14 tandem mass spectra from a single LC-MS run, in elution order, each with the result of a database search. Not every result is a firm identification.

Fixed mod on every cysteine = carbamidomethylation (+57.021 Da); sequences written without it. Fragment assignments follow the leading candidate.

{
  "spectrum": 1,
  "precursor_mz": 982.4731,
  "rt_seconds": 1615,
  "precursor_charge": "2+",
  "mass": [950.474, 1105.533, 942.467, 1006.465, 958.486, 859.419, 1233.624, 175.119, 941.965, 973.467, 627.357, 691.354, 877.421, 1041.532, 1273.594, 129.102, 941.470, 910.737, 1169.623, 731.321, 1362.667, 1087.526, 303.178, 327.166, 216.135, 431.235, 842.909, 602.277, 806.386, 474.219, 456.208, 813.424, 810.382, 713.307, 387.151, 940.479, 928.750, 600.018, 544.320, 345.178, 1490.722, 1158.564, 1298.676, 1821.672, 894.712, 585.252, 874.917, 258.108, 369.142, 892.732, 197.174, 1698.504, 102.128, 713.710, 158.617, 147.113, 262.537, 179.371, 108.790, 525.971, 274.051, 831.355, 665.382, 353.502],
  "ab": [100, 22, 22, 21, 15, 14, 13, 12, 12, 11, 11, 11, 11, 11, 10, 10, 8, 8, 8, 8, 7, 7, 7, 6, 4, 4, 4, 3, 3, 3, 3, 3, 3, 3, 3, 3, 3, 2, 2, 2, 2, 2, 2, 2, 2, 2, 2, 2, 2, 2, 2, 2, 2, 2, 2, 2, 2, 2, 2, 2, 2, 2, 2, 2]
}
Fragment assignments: 175.119: y1, 303.178: y2, 431.235: y3, 544.320: y4, 691.354: y5, 806.386: y6, 877.421: y7, 1006.465: y8, 1105.533: y9, 1233.624: y10, 1362.667: y11, 1490.722: y12, 810.382: y13^2+, 874.917: y14^2+, 216.135: b2, 345.178: b3, 474.219: b4, 602.277: b5, 731.321: b6, 859.419: b7, 958.486: b8, 1087.526: b9, 1158.564: b10, 1273.594: b11, 627.357: y5-CH4SO, 813.424: y7-CH4SO, 942.467: y8-CH4SO, 1041.532: y9-CH4SO, 1169.623: y10-CH4SO, 1298.676: y11-CH4SO, 842.909: y14-CH4SO^2+, 327.166: b3-H2O, 456.208: b4-H2O, 585.252: b5-NH3, 713.307: b6-H2O, 940.479: b8-H2O, 950.474: parent-CH4SO^2+, 973.467: parent-H2O^2+, 258.108: int. EQ, 369.142: int. EEQ-H2O, 387.151: int. EEQ
Candidate peptides:
  SKEEQEKVEADM(ox)IQQR	near certain, 99%
Monoisotopic mass: 1962.9317 Da
Precursor error: -0.0 ppm
Share of listed intensity explained: 84%
Cleavages seen: 14 of 15
Precursor neutral mass: 1962.932 Da

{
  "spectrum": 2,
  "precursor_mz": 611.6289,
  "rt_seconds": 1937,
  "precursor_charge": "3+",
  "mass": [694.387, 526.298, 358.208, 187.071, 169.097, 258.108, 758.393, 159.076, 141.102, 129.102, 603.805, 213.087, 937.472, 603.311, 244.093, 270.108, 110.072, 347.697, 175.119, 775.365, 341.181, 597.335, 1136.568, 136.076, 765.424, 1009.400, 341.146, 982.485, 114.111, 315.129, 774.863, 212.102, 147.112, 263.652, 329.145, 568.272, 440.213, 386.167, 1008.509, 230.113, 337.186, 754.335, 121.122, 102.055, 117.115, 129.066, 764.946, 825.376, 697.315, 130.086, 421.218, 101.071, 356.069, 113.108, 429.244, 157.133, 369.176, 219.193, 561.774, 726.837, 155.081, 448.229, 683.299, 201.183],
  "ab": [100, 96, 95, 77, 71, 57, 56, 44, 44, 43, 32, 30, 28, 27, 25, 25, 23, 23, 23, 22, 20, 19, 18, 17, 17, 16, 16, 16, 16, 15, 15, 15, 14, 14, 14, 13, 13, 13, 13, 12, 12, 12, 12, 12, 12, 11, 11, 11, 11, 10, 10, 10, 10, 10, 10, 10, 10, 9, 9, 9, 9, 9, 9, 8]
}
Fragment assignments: 147.112: y1, 358.208: y3, 429.244: y4, 526.298: y5, 263.652: y5^2+, 597.335: y6, 694.387: y7, 347.697: y7^2+, 765.424: y8, 937.472: y10, 1008.509: y11, 1136.568: y13, 187.071: b2, 258.108: b3, 329.145: b4, 386.167: b5, 697.315: b8, 754.335: b9, 825.376: b10, 129.102: y1-H2O, 130.086: y1-NH3, 341.181: y3-NH3, 159.076: a2, 230.113: a3, 101.071: int. AG-CO, 129.066: int. AG, 141.102: int. AP-CO, 155.081: int. GP, 169.097: int. AP, 212.102: int. PN, 213.087: int. PD, 244.093: int. AGD, 270.108: int. GPD, 315.129: int. AAGD, 337.186: int. APAP, 341.146: int. AGPD, 369.176: int. GPDV, 440.213: int. PDVGA
Candidate peptides:
  DAAAGPDVGAAGDAPAPAPNK	near certain, 99%
Monoisotopic mass: 1831.8701 Da
Precursor error: -2.8 ppm
Share of listed intensity explained: 72%
Cleavages seen: 15 of 20
Precursor neutral mass: 1831.865 Da

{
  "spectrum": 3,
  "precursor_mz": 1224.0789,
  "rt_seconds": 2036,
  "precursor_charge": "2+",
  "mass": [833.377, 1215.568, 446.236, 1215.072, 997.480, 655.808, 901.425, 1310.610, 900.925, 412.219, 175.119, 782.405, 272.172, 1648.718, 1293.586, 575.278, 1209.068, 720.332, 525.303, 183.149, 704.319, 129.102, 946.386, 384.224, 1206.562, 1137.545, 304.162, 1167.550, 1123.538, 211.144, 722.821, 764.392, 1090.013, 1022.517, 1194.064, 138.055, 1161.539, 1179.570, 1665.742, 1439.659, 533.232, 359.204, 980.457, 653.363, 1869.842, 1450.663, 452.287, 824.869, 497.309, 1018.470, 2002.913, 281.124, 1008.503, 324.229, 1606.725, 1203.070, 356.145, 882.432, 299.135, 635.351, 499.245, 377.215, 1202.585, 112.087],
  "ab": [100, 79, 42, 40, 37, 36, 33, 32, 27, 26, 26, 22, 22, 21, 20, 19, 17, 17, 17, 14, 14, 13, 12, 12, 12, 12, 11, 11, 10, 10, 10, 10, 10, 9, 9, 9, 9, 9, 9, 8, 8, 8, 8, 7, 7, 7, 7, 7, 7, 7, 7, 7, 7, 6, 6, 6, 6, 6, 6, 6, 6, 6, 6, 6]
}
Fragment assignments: 175.119: y1, 272.172: y2, 359.204: y3, 446.236: y4, 575.278: y5, 704.319: y6, 997.480: y8, 1310.610: y11, 655.808: y11^2+, 1439.659: y12, 720.332: y12^2+, 1665.742: y14, 833.377: y14^2+, 1018.470: y17^2+, 1123.538: y19^2+, 299.135: b4, 412.219: b5, 525.303: b6, 653.363: b7, 782.405: b8, 1008.503: b10, 1137.545: b11, 1450.663: b14, 980.457: y8-NH3, 1293.586: y11-NH3, 1648.718: y14-NH3, 824.869: y14-NH3^2+, 281.124: b4-H2O, 635.351: b7-H2O, 764.392: b8-H2O, 384.224: a5, 497.309: a6, 1215.072: parent-H2O^2+, 1215.568: parent-NH3^2+, 183.149: int. PI-CO, 211.144: int. PI, 324.229: int. PII, 356.145: int. EPE, 452.287: int. PIIQ, 112.087: Imm-R-NH3
Candidate peptides:
  GGSPIIQEPEEPSEHREESSPR	near certain, 99%
Monoisotopic mass: 2446.1361 Da
Precursor error: +2.9 ppm
Share of listed intensity explained: 74%
Cleavages seen: 15 of 21
Precursor neutral mass: 2446.143 Da

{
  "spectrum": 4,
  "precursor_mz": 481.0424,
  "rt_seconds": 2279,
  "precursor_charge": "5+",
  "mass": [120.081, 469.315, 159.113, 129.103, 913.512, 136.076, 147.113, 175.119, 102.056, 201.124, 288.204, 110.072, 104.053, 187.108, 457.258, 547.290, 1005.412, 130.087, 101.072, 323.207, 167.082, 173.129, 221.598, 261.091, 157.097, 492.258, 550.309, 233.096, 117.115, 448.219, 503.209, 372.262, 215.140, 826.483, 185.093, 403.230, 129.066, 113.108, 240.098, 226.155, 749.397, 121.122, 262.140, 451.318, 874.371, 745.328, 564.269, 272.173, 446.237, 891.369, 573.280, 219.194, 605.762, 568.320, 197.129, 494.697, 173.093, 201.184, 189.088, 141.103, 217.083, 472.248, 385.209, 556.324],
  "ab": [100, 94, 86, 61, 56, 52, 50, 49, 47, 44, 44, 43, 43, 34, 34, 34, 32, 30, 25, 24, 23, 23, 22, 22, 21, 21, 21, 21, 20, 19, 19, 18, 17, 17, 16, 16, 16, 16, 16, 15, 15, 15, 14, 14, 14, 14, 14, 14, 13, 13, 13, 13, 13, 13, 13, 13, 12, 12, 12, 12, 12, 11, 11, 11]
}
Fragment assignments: 147.113: y1, 372.262: y3, 469.315: y4, 826.483: y7, 913.512: y8, 457.258: y8^2+, 550.309: y10^2+, 261.091: b2, 891.369: b8, 1005.412: b9, 503.209: b9^2+, 129.103: y1-H2O, 130.087: y1-NH3, 494.697: b9-NH3^2+, 233.096: a2, 323.207: int. PPK, 385.209: int. PSIS, 101.072: Imm-Q, 102.056: Imm-E, 104.053: Imm-M, 110.072: Imm-H, 120.081: Imm-F
Candidate peptides:
  METTHSFGNPSISVSTQQPPKK	very likely, 90%
Monoisotopic mass: 2400.1744 Da
Precursor error: +0.5 ppm
Share of listed intensity explained: 47%
Cleavages seen: 9 of 21
Precursor neutral mass: 2400.176 Da

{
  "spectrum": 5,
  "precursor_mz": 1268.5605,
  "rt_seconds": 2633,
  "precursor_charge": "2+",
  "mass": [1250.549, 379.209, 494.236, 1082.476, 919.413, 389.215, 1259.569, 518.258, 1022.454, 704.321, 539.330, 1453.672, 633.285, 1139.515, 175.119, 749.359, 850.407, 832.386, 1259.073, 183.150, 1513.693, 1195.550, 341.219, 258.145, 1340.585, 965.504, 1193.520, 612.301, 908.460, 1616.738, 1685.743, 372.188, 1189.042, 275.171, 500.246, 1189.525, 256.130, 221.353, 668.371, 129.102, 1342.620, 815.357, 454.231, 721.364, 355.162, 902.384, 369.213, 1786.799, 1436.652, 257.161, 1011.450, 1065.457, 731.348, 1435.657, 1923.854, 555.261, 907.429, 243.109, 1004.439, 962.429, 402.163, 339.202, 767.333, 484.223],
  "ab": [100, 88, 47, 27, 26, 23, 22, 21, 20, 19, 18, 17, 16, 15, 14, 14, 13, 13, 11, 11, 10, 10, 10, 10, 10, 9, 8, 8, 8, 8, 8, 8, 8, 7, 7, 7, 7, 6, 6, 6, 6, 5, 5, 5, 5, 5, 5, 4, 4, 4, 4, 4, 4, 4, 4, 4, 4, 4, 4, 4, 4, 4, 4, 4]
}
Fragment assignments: 275.171: y2, 389.215: y3, 518.258: y4, 633.285: y5, 704.321: y6, 832.386: y7, 919.413: y8, 1082.476: y9, 1195.550: y10, 1342.620: y11, 1513.693: y13, 1685.743: y15, 1786.799: y16, 1923.854: y17, 962.429: y17^2+, 1189.042: y21^2+, 256.130: b3, 369.213: b4, 612.301: b6, 749.359: b7, 850.407: b8, 907.429: b9, 1022.454: b10, 1193.520: b12, 1340.585: b13, 1453.672: b14, 1616.738: b15, 129.102: y1-H2O, 257.161: y2-H2O, 258.145: y2-NH3, 372.188: y3-NH3, 500.246: y4-H2O, 815.357: y7-NH3, 902.384: y8-NH3, 1065.457: y9-NH3, 731.348: b7-H2O, 1004.439: b10-H2O, 1435.657: b14-H2O, 1436.652: b14-NH3, 341.219: a4, 721.364: a7, 1259.073: parent-H2O^2+, 1259.569: parent-NH3^2+, 243.109: int. NQ, 339.202: int. PIQ, 402.163: int. SQAD, 454.231: int. PIQD, 494.236: int. IQDH
Candidate peptides:
  TGPIQDHTGDGNFIYSQADENQK isolated at M+1	very likely, 90%
Monoisotopic mass: 2534.1310 Da
Share of listed intensity explained: 62%
Cleavages seen: 18 of 22
Precursor neutral mass: 2535.106 Da (M+1 peak)

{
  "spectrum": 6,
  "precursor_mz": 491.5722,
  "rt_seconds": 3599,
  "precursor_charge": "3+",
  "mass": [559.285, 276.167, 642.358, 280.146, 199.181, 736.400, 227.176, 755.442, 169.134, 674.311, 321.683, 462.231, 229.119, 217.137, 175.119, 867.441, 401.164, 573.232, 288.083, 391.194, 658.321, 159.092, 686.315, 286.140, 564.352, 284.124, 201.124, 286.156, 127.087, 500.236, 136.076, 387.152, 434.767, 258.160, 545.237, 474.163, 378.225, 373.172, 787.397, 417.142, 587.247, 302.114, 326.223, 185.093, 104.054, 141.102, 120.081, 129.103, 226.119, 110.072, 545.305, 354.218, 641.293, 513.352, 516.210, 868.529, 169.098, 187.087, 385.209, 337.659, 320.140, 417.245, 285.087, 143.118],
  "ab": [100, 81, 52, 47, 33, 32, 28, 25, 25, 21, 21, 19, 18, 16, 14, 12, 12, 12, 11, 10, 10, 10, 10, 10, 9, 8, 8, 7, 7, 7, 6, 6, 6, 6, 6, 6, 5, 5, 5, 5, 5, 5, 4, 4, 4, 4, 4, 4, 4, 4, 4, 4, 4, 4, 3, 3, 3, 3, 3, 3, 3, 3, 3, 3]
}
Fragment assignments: 175.119: y1, 276.167: y2, 391.194: y3, 462.231: y4, 559.285: y5, 280.146: y5^2+, 674.311: y6, 337.659: y6^2+, 787.397: y7, 286.156: b2, 516.210: b4, 573.232: b5, 686.315: b6, 258.160: a2, 545.237: a5, 658.321: a6, 141.102: int. PA-CO, 169.098: int. PA, 199.181: int. II-CO, 201.124: int. ID-CO, 227.176: int. II, 229.119: int. ID, 284.124: int. DPA, 286.140: int. DGI, 288.083: int. DDG, 302.114: int. WD, 417.142: int. WDD, 474.163: int. WDDG, 159.092: Imm-W
Candidate peptides:
  VWDDGIIDPADTR	near certain, 99%
Monoisotopic mass: 1471.6943 Da
Precursor error: +0.3 ppm
Share of listed intensity explained: 61%
Cleavages seen: 10 of 12
Precursor neutral mass: 1471.695 Da

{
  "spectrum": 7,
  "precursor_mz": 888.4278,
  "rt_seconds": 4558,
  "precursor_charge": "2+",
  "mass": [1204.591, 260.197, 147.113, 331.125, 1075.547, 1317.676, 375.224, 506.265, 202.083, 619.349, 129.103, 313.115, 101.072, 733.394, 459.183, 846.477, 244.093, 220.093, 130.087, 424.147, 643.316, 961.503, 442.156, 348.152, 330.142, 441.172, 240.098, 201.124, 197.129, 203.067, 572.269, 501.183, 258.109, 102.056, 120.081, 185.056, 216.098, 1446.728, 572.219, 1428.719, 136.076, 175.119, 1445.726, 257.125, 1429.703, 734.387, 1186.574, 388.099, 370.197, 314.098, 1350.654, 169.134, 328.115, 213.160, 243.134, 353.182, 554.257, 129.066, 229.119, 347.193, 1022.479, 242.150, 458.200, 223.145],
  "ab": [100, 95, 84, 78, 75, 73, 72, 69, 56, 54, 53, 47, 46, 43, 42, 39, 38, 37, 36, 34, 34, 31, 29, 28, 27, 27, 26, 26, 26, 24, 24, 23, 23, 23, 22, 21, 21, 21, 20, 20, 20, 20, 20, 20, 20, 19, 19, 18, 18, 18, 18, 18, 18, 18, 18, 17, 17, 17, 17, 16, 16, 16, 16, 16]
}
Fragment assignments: 147.113: y1, 260.197: y2, 375.224: y3, 506.265: y4, 619.349: y5, 733.394: y6, 846.477: y7, 961.503: y8, 1075.547: y9, 1204.591: y10, 1317.676: y11, 1445.726: y12, 203.067: b2, 331.125: b3, 459.183: b4, 572.269: b5, 129.103: y1-H2O, 130.087: y1-NH3, 1186.574: y10-H2O, 1428.719: y12-NH3, 185.056: b2-H2O, 313.115: b3-H2O, 314.098: b3-NH3, 441.172: b4-H2O, 442.156: b4-NH3, 554.257: b5-H2O, 201.124: int. DL-CO, 216.098: int. N(deam)Q-CO, 229.119: int. DL, 242.150: int. QL, 243.134: int. LE, 244.093: int. N(deam)Q, 257.125: int. QQ, 101.072: Imm-Q, 102.056: Imm-E, 1446.728: y12 13C
Candidate peptides:
  SN(deam)QQLENDLNLMDIK	toss-up, 50%
  SNQ(deam)QLENDLNLMDIK	toss-up, 45%
Precursor neutral mass: 1774.841 Da

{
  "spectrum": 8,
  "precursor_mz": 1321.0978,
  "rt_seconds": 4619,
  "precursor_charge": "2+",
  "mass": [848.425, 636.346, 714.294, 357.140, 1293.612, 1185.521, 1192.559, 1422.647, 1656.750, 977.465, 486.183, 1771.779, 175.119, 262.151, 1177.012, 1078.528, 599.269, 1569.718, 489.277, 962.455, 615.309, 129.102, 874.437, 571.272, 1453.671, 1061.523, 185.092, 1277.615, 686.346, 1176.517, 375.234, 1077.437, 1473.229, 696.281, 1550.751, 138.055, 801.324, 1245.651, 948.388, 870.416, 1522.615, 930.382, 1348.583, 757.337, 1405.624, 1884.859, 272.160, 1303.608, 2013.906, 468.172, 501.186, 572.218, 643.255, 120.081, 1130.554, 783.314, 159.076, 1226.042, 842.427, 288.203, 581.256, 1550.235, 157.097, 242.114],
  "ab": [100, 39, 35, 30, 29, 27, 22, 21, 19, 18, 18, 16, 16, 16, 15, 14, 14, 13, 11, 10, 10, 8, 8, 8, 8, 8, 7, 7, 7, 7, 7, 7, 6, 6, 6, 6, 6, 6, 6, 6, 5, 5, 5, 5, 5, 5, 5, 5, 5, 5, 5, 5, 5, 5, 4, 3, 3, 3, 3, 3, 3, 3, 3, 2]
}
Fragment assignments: 175.119: y1, 262.151: y2, 375.234: y3, 489.277: y4, 636.346: y5, 848.425: y7, 977.465: y8, 1192.559: y10, 1293.612: y11, 1422.647: y12, 1569.718: y13, 1656.750: y14, 1771.779: y15, 1884.859: y16, 2013.906: y17, 1185.521: y21^2+, 159.076: b2, 272.160: b3, 757.337: b8, 870.416: b9, 1348.583: b13, 1405.624: y12-NH3, 1176.517: y21-H2O^2+, 1177.012: y21-NH3^2+, 842.427: a9, 157.097: int. PS-CO, 185.092: int. PS, 242.114: int. PSG, 357.140: int. PSGD, 486.183: int. PSGDE, 599.269: int. PSGDEL, 120.081: Imm-F
Candidate peptides:
  TGIPSGDELDSFETNTEPDFNISR	near certain, 99%
Monoisotopic mass: 2640.1827 Da
Precursor error: -0.6 ppm
Share of listed intensity explained: 69%
Cleavages seen: 17 of 23
Precursor neutral mass: 2640.181 Da

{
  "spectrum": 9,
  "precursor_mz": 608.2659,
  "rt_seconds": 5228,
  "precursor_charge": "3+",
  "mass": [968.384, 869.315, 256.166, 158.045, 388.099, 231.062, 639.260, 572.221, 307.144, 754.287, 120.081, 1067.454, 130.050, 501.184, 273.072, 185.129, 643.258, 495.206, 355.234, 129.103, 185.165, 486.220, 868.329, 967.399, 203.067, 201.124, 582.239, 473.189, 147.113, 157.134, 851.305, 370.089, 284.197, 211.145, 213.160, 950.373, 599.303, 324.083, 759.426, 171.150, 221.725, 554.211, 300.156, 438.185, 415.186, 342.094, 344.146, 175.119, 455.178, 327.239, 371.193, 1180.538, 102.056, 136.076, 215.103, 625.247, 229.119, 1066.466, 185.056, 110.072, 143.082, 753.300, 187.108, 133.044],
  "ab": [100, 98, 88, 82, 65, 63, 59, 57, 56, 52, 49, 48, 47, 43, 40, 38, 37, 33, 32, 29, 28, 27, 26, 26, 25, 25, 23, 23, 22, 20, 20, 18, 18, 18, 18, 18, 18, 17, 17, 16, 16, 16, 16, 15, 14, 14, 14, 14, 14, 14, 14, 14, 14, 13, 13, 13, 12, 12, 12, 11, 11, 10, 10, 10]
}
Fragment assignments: 147.113: y1, 307.144: y2, 438.185: y3, 495.206: y4, 582.239: y5, 639.260: y6, 753.300: y7, 868.329: y8, 967.399: y9, 1066.466: y10, 129.103: y1-H2O, 851.305: y8-NH3, 950.373: y9-NH3, 133.044: Imm-C(cam)
Candidate peptides:
  (carb)-DDDIAALVVDNGSGMCK	very likely, 90%
Monoisotopic mass: 1821.7873 Da
Precursor error: -6.3 ppm
Share of listed intensity explained: 19%
Cleavages seen: 10 of 16
Precursor neutral mass: 1821.776 Da

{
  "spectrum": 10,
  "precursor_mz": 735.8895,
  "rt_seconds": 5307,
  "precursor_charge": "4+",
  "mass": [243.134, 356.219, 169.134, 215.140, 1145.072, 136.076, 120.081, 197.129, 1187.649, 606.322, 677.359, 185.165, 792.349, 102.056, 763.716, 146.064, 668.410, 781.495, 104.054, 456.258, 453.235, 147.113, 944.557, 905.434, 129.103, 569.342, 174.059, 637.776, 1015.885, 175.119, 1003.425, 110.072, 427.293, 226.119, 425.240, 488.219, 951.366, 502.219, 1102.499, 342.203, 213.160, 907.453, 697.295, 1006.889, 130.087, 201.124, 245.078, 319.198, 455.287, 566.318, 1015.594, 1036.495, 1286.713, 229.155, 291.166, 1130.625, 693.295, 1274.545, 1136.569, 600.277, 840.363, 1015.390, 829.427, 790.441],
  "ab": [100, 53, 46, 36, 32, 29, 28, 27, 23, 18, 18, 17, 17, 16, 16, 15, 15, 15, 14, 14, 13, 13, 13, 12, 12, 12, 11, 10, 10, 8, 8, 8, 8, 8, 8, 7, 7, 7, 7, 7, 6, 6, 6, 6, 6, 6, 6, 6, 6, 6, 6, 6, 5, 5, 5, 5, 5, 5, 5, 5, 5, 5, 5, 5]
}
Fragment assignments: 147.113: y1, 319.198: y3, 456.258: y4, 569.342: y5, 668.410: y6, 781.495: y7, 944.557: y8, 1015.594: y9, 1130.625: y10, 1187.649: y11, 1286.713: y12, 1145.072: y21^2+, 763.716: y21^3+, 243.134: b2, 356.219: b3, 455.287: b4, 1136.569: b21^2+, 129.103: y1-H2O, 130.087: y1-NH3, 201.124: y2-NH3, 606.322: b12-NH3^2+, 215.140: a2, 427.293: a4, 169.134: int. VP-CO, 185.165: int. LV-CO, 197.129: int. VP, 213.160: int. LV, 226.119: int. PQ, 342.203: int. ELV, 102.056: Imm-E, 110.072: Imm-H, 120.081: Imm-F, 136.076: Imm-Y
Candidate peptides:
  LELVPVPQSAHGDFYVGDAYLVLHTAK isolated at M+1	very likely, 90%
Monoisotopic mass: 2938.5229 Da
Share of listed intensity explained: 71%
Cleavages seen: 15 of 26
Precursor neutral mass: 2939.529 Da (M+1 peak)

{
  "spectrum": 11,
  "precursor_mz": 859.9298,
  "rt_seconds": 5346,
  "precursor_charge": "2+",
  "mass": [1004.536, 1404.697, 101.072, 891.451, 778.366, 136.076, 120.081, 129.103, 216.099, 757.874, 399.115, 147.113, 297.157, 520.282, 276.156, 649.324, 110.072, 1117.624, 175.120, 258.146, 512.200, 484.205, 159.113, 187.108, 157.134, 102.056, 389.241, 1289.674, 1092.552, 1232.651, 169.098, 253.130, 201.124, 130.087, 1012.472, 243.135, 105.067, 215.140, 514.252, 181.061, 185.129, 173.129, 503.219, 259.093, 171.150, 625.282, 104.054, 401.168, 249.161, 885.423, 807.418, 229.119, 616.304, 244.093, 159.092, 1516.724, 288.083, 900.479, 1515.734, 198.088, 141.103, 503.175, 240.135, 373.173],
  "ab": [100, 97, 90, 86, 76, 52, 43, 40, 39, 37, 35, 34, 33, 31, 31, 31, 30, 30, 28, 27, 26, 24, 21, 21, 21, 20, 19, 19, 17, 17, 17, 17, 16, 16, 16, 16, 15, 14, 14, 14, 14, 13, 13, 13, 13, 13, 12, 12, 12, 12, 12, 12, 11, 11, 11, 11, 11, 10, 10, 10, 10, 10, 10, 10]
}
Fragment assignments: 147.113: y1, 276.156: y2, 389.241: y3, 520.282: y4, 649.324: y5, 778.366: y6, 891.451: y7, 1004.536: y8, 1117.624: y9, 1232.651: y10, 1289.674: y11, 1404.697: y12, 187.108: b2, 129.103: y1-H2O, 130.087: y1-NH3, 258.146: y2-H2O, 1515.734: y13-NH3, 757.874: y13-H2O^2+, 169.098: b2-H2O, 297.157: b3-H2O, 159.113: a2, 198.088: int. SQ-H2O, 201.124: int. DI-CO, 215.140: int. IE-CO, 216.099: int. SQ, 229.119: int. DI, 243.135: int. IE, 244.093: int. QN(deam), 259.093: int. EE, 288.083: int. N(deam)GD, 401.168: int. N(deam)GDI, 503.219: int. IEEM, 101.072: Imm-Q, 102.056: Imm-E, 104.054: Imm-M
Candidate peptides:
  VSQN(deam)GDILIEEMIEK	near certain, 99%
Monoisotopic mass: 1717.8444 Da
Precursor error: +0.4 ppm
Share of listed intensity explained: 67%
Cleavages seen: 13 of 14
Precursor neutral mass: 1717.845 Da

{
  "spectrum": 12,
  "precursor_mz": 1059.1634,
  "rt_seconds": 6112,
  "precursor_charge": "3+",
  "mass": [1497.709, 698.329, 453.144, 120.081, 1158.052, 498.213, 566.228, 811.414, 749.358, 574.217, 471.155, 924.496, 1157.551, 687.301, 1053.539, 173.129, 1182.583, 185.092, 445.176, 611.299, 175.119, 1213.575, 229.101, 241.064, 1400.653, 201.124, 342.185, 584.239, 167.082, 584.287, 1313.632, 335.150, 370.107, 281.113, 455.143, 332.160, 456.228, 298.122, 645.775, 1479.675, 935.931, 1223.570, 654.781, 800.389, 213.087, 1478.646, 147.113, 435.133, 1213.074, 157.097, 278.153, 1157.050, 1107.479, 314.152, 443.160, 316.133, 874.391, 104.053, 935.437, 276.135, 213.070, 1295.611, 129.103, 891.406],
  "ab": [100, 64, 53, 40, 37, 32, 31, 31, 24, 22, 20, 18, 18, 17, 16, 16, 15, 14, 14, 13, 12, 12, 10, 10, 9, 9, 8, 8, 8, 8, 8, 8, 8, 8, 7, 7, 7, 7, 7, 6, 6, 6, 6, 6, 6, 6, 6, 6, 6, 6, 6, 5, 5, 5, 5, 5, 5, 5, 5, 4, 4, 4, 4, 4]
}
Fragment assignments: 175.119: y1, 335.150: y2, 498.213: y3, 611.299: y4, 698.329: y5, 811.414: y6, 924.496: y7, 1053.539: y8, 1182.583: y9, 1313.632: y10, 1400.653: y11, 1497.709: y12, 749.358: y12^2+, 201.124: b2, 1295.611: y10-H2O, 173.129: a2, 157.097: int. PS-CO, 167.082: int. PS-H2O, 185.092: int. PS, 229.101: int. PM, 298.122: int. PSM-H2O, 316.133: int. PSM, 342.185: int. PMI, 445.176: int. PSME, 456.228: int. PMIN, 574.217: int. PSMEE, 584.287: int. PMINQ, 687.301: int. PSMEEL, 104.053: Imm-M
Candidate peptides:
  TVPMINQGSYSENSGIPSMEELISIYCR	very likely, 90%
Monoisotopic mass: 3174.4672 Da
Precursor error: +0.4 ppm
Share of listed intensity explained: 57%
Cleavages seen: 13 of 27
Precursor neutral mass: 3174.468 Da

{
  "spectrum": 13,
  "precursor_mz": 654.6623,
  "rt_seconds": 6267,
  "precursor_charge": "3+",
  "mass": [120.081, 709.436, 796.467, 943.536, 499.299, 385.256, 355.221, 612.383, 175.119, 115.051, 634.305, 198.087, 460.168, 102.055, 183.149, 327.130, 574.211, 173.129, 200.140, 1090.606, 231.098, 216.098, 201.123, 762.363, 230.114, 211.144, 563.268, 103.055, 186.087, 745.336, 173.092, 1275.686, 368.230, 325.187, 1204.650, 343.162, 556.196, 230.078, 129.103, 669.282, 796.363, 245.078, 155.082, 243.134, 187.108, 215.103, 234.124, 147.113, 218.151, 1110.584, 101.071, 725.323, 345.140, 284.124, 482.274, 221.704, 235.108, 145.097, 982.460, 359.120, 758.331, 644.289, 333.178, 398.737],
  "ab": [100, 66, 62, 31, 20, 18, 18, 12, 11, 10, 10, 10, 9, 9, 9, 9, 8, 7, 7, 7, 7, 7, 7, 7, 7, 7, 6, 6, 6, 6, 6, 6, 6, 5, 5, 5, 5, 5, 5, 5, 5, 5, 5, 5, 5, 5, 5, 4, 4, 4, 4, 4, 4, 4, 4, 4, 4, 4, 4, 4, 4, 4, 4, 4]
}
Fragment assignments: 175.119: y1, 385.256: y3, 499.299: y4, 612.383: y5, 709.436: y6, 355.221: y6^2+, 796.467: y7, 398.737: y7^2+, 943.536: y8, 1090.606: y9, 1204.650: y10, 1275.686: y11, 115.051: b1, 216.098: b2, 345.140: b3, 574.211: b5, 758.331: b7, 368.230: y3-NH3, 482.274: y4-NH3, 198.087: b2-H2O, 327.130: b3-H2O, 556.196: b5-H2O, 669.282: b6-H2O, 183.149: int. PL-CO, 186.087: int. AN, 211.144: int. PL, 230.078: int. ND, 231.098: int. TE, 235.108: int. FS, 325.187: int. PLN, 343.162: int. NDI, 359.120: int. END, 460.168: int. TEND, 102.055: Imm-E, 120.081: Imm-F
Candidate peptides:
  (carb)-ATENDIANFFSPLNPIR	near certain, 99%
Monoisotopic mass: 1960.9643 Da
Precursor error: +0.4 ppm
Share of listed intensity explained: 77%
Cleavages seen: 14 of 16
Precursor neutral mass: 1960.965 Da

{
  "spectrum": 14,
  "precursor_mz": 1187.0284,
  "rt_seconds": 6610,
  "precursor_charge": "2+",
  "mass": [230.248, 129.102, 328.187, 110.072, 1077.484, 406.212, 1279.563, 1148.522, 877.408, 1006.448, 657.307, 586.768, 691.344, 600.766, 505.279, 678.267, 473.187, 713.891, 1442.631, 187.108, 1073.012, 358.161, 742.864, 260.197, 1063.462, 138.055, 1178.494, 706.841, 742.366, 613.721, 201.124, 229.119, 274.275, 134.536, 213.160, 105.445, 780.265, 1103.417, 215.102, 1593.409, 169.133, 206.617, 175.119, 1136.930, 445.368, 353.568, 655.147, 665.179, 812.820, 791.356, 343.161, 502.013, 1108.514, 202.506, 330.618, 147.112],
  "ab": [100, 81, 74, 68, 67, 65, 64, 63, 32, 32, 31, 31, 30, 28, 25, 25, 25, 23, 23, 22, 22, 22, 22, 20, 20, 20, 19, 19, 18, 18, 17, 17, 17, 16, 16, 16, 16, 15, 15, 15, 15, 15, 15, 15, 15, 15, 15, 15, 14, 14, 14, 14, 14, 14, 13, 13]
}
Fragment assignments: 147.112: y1, 406.212: y3, 505.279: y4, 691.344: y6, 877.408: y8, 1006.448: y9, 1077.484: y10, 1148.522: y11, 1279.563: y12, 1442.631: y13, 213.160: b2, 328.187: b3, 129.102: y1-H2O, 358.161: int. VEE, 473.187: int. DVEE
Candidate peptides:
  LVDVEEMNYMAAEGEGEVCVK isolated at M+1	very likely, 90%
Monoisotopic mass: 2371.0382 Da
Share of listed intensity explained: 42%
Cleavages seen: 12 of 20
Precursor neutral mass: 2372.042 Da (M+1 peak)

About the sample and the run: The sample is from Homo sapiens. Sample conditions: material: kidney tissue; method: LC-MS/MS, Q Exactive HF. Proteins were cut into peptides with trypsin. Fragmentation was carried out by HCD.